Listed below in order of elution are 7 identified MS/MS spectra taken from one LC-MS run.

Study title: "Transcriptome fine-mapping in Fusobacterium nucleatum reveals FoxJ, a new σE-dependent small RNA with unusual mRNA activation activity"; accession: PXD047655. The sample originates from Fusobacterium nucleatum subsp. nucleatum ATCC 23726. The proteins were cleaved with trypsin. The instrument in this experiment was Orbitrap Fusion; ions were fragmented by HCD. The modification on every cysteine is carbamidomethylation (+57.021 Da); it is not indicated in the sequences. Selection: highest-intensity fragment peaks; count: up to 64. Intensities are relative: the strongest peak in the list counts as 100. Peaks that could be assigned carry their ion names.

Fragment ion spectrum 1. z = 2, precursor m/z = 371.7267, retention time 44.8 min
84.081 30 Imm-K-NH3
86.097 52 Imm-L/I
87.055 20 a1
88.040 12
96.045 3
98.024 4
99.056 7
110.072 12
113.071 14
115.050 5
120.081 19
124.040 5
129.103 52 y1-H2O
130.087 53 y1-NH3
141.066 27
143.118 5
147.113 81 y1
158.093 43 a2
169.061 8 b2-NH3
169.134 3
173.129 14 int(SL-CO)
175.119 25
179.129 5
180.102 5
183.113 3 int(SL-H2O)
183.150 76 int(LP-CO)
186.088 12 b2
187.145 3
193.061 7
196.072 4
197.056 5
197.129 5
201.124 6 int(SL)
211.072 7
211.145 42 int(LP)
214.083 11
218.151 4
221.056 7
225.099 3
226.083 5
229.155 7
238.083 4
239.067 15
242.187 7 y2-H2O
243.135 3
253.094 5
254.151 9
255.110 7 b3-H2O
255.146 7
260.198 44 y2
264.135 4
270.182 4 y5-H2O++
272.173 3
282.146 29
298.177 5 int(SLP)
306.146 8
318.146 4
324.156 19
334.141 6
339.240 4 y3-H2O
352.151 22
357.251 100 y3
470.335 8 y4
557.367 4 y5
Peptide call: NASLPLK
Match confidence: 99%
Formula: C33H59N9O10; Precursor error: +0.5 ppm; Backbone bonds with an ion: 5 of 6; Protein match: Recombinase RecA (HMPREF0397_1072, D5RCY7)

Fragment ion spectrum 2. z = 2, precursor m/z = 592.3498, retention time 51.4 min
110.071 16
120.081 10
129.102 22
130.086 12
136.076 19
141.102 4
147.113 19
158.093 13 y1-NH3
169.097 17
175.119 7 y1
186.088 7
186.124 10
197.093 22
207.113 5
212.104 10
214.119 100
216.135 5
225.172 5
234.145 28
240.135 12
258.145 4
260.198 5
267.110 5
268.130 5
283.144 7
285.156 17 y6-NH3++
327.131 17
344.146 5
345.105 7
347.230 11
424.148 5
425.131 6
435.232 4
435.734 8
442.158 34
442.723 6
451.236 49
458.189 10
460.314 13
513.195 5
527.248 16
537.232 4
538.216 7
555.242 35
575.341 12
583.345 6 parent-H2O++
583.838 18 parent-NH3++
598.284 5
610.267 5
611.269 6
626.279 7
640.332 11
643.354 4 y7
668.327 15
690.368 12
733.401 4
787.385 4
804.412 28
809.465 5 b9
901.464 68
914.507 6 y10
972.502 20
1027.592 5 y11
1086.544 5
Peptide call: RISALGPGGLSR
Match confidence: 90%
Formula: C50H90N18O15; Precursor error: +1.5 ppm; Backbone bonds with an ion: 5 of 11; Protein match: DNA-directed RNA polymerase subunit beta (rpoB, Q8RHI6)
Probable co-eluting peptide: VNAPNDDLISK [z=2] - 147.113 [y1]; 214.119 [b2]; 234.145 [y2]; 347.230 [y3]; 460.314 [y4]; 575.341 [y5]; 690.368 [y6]; 804.412 [y7]; 901.464 [y8]; 972.502 [y9]; 1086.544 [y10]

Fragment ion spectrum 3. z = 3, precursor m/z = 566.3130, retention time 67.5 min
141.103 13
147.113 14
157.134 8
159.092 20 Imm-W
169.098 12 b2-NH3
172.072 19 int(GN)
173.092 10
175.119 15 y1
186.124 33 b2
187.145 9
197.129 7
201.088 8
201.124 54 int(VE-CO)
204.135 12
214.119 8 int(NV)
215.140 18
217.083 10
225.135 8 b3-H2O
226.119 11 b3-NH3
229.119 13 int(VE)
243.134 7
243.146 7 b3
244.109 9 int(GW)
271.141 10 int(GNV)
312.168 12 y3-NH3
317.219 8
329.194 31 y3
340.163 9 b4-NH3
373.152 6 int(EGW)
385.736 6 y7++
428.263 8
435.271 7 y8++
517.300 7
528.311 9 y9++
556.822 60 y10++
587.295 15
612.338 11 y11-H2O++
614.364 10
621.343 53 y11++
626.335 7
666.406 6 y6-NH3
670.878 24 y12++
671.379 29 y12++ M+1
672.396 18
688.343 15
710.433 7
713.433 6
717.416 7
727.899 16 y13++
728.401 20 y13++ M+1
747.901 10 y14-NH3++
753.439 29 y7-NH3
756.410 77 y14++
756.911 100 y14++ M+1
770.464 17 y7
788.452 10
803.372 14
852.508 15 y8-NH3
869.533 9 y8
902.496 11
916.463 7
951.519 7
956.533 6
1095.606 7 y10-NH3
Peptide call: GKGNVEGWVSVVRPGR
Match confidence: 99%
Formula: C74H121N25O21; Precursor error: +0.2 ppm; Backbone bonds with an ion: 10 of 15; Protein match: Large ribosomal subunit protein uL16 (rplP, Q8RIG2)

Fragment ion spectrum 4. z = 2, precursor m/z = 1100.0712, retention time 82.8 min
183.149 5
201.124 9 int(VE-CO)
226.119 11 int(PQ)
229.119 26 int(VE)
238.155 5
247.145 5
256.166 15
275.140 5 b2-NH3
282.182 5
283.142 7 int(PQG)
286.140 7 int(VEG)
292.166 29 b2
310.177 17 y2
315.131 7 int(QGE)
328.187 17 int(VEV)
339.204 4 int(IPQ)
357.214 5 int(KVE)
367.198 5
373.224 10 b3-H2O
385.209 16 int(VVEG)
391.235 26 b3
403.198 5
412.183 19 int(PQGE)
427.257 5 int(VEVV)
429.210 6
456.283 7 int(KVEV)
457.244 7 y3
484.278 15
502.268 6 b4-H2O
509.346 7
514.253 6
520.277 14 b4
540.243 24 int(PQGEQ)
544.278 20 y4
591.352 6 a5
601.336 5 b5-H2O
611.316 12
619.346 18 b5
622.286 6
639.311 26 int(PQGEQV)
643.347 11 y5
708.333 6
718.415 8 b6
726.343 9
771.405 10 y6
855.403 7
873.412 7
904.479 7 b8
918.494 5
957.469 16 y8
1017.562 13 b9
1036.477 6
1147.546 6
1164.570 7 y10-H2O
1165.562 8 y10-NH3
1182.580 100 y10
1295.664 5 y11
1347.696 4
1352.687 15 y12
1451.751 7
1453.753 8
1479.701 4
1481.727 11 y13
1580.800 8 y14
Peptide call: YKVEVVEGIPQGEQVSFYK
Match confidence: 99%
Formula: C102H155N23O31; Precursor error: +0.9 ppm; Backbone bonds with an ion: 14 of 18; Protein match: Threonine--tRNA ligase (thrS, Q8RFS6)

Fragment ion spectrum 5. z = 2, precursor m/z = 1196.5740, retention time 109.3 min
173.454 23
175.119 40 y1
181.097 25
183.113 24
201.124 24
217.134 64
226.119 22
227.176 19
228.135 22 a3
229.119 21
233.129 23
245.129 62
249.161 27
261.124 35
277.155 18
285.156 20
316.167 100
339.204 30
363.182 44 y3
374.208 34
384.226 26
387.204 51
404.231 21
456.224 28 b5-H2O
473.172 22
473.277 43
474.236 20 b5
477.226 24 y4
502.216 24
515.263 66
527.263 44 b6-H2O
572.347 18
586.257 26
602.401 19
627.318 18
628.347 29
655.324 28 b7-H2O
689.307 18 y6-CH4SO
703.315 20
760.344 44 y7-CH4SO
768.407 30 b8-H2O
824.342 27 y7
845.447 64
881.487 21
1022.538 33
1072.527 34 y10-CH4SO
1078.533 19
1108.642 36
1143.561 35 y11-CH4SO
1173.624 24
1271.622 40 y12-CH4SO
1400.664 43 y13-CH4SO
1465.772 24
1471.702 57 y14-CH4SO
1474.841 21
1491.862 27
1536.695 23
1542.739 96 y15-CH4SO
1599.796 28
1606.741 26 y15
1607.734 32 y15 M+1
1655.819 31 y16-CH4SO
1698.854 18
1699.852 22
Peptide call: GTPFAAQIAAEQAAQIAM(ox)ENGMR
Match confidence: 90%
Formula: C100H162N30O34S2; Precursor error: +1.0 ppm; Backbone bonds with an ion: 6 of 22; Protein match: Small ribosomal subunit protein uS11 (rpsK, Q8RE42)

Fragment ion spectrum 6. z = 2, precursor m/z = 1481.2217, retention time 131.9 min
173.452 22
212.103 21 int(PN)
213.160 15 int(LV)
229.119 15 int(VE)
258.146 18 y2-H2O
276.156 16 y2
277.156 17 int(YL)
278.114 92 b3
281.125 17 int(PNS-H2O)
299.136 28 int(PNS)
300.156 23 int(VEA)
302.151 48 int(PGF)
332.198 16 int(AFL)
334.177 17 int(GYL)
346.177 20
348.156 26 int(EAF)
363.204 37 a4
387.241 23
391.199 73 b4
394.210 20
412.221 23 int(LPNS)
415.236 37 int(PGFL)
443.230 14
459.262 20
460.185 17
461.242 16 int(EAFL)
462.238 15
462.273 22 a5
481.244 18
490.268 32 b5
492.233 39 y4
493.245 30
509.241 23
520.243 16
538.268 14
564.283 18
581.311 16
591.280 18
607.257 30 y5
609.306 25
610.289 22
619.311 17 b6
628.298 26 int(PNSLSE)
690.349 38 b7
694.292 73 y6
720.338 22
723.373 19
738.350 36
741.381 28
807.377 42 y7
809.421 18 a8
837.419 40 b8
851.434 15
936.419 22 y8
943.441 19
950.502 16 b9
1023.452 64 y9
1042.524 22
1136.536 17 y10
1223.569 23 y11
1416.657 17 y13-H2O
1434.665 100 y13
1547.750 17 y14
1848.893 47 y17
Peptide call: GGYLVEAFLYPGFLPNSLSEISDSEEK
Match confidence: 99%
Formula: C136H201N29O45; Precursor error: -1.4 ppm; Backbone bonds with an ion: 19 of 26; Protein match: 4-hydroxy-3-methylbut-2-enyl diphosphate reductase (ispH, Q8RI52)

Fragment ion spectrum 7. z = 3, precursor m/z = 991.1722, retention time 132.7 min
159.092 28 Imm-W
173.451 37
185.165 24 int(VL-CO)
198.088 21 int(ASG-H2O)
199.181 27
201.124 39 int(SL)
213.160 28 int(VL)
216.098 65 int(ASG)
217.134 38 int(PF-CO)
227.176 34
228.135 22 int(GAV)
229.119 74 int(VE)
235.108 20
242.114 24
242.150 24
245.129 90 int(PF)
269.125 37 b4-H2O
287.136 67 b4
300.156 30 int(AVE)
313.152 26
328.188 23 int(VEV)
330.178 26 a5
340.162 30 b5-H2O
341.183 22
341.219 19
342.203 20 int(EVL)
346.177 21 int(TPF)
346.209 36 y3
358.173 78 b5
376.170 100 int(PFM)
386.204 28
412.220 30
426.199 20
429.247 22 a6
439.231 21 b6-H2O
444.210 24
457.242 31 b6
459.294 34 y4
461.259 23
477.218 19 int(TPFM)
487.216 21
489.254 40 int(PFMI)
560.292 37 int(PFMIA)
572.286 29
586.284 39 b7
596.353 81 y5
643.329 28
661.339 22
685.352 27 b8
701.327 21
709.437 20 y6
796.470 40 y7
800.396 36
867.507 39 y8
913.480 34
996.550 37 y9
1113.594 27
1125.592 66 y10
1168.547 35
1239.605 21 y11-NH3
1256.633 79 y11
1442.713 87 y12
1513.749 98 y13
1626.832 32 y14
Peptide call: AASGAVEVLATPFMIAWMEEASLHLAQK
Match confidence: 99%
Formula: C134H211N33O39S2; Precursor error: -1.2 ppm; Backbone bonds with an ion: 17 of 27; Protein match: Fluoroacetyl-CoA-specific thioesterase-like domain-containing protein (HMPREF0397_1564, D5REC9)